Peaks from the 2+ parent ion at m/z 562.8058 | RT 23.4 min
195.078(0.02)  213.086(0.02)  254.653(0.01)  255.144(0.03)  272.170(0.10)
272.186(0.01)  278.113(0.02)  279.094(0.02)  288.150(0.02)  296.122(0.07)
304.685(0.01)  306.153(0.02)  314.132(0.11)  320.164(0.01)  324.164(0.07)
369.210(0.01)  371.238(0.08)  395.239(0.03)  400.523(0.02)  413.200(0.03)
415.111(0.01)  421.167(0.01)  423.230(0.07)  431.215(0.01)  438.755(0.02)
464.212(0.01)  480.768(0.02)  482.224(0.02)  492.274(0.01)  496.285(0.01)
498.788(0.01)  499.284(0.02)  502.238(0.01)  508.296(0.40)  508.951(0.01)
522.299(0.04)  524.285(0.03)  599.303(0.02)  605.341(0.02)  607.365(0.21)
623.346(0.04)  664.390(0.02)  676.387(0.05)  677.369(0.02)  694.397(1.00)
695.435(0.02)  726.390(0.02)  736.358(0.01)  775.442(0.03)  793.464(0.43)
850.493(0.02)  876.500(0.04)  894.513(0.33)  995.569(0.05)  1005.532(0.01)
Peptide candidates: {"ETTVSVHVPR": "near certain"}
Chemical formula: C48H81N15O16; Theoretical neutral mass: 1123.5986 Da; Mass error: -1.4 ppm; Share of listed intensity explained: 82%; Cleavages seen: 7 of 9; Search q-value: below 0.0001; Neutral mass: 1123.597 Da; Order taken from the database: E1-T2, P9-R10
Ions assigned: [(694.397, "y6"), (793.464, "y7"), (508.296, "y4"), (894.513, "y8"), (607.365, "y5"), (314.132, "b3-H2O"), (272.170, "y2"), (371.238, "y3"), (324.164, "internal SVH"), (423.230, "internal VSVH"), (676.387, "y6-H2O"), (876.500, "y8-H2O"), (255.144, "y2-NH3"), (413.200, "b4-H2O"), (438.755, "y8-H2O++"), (306.153, "internal SVH-H2O"), (213.086, "b2-H2O"), (677.369, "y6-NH3"), (599.303, "b6-H2O"), (736.358, "b7-H2O"), (431.215, "b4")]

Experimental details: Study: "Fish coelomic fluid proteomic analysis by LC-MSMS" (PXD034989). The peptides come from proteins digested with trypsin. These spectra were measured on timsTOF Pro.